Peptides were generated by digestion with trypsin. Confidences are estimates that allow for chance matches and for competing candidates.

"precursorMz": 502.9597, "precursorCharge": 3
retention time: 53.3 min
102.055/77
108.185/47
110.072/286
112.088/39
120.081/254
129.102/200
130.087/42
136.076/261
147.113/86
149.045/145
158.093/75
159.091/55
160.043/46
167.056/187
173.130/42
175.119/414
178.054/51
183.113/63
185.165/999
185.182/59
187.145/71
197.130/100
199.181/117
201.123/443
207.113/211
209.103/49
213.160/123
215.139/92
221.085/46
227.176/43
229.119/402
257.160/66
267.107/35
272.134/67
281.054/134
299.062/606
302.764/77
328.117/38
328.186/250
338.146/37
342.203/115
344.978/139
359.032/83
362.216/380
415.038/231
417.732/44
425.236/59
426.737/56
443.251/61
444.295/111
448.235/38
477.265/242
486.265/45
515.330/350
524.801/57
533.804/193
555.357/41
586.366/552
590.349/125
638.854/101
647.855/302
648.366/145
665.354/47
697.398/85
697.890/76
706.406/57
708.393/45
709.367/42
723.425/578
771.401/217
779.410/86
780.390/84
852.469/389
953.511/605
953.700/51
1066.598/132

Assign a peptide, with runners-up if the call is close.
IVDLLTEHAAAVVR (99%)

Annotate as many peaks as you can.
imm(E) at 102.055, imm(H) at 110.072, imm(R-NH3) at 112.088, y1-NH3 at 158.093, y1 at 175.119, a2 at 185.165, int(LT-CO) at 187.145, int(LT-H2O) at 197.130, int(LL-CO) at 199.181, int(DL-CO) at 201.123, int(HA) at 209.103, b2 at 213.160, int(LT) at 215.139, int(LL) at 227.176, int(DL) at 229.119, y2-NH3 at 257.160, int(EH) at 267.107, b3 at 328.186, int(EHA) at 338.146, int(DLL) at 342.203, y7²⁺ at 362.216, y8-H2O²⁺ at 417.732, y8²⁺ at 426.737, int(DLLT) at 443.251, y4 at 444.295, y9²⁺ at 477.265, y5 at 515.330, y10-H2O²⁺ at 524.801, y10²⁺ at 533.804, y6 at 586.366, y11²⁺ at 590.349, y12-H2O²⁺ at 638.854, y12²⁺ at 647.855, y13²⁺ at 697.398, y7-NH3 at 706.406, y7 at 723.425, y8 at 852.469, y9 at 953.511, y10 at 1066.598

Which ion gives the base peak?
m/z 185.165, ion a2, the first 2 residues (IV), charge 1+, minus CO.

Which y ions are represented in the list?
y1, y4, y5, y6, y7, y8, y9, y10, y11, y12 and y13.

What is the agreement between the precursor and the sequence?
We calculate m/z 502.9595, so the error is +0.5 ppm.